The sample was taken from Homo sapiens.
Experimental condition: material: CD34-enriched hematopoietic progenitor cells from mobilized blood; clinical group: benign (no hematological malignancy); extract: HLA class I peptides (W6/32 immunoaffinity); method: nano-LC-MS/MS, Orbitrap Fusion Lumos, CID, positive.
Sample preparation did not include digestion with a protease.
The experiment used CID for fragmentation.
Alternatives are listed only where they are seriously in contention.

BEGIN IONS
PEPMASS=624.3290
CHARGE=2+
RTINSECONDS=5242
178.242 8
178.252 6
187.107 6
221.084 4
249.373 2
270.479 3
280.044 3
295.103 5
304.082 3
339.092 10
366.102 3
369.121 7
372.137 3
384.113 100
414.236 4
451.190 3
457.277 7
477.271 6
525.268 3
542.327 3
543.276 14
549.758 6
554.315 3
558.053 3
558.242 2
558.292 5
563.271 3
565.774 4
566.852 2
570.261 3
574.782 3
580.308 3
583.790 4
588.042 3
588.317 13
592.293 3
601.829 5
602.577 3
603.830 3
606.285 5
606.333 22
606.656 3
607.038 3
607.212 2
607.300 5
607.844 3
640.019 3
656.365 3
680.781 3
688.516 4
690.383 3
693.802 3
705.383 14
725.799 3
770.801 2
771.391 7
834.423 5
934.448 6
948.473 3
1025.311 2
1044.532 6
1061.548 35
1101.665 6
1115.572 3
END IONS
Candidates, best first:
1. SLLYDLENLPA (99%)
Mods: none
Matched intensity: 27%
Bonds covered: 7 of 10
Taxon: Homo sapiens
Precursor neutral mass: 1246.643 Da
Peak assignments:
ion	m/z
b9	1061.55
b6	705.38
y5	543.28
y7	771.39
y2	187.11
b9-NH3	1044.53
y8	934.45
b4	477.27
b7	834.42
y4	414.24
y5-H2O	525.27
y6	656.37
b5	592.29
b8	948.47